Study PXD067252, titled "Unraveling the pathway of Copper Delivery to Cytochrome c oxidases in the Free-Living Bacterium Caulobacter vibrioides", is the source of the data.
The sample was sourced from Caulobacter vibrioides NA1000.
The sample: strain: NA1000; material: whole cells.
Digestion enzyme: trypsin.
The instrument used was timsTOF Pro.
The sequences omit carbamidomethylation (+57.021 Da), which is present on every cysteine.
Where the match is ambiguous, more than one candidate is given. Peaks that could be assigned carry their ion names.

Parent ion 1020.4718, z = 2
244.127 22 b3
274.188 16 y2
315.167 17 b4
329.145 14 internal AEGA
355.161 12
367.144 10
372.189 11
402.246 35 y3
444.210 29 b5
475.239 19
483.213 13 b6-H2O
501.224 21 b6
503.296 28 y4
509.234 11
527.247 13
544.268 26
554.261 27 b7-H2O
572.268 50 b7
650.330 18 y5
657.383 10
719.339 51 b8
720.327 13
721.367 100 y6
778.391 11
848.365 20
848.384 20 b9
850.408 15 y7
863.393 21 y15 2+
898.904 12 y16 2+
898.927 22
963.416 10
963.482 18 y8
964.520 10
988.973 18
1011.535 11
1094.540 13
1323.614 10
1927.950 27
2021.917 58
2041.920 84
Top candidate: SGVAEGAFENDLEAM(+15.99)TQVR
Estimated probability: 99%
Monoisotopic mass: 2038.9266 Da | Error: +1.2 ppm | Cleavages seen: 14 of 18 | Measured neutral mass: 2038.929 Da | Residues the ladder does not order: S1-V3, N10-D11, V18-R19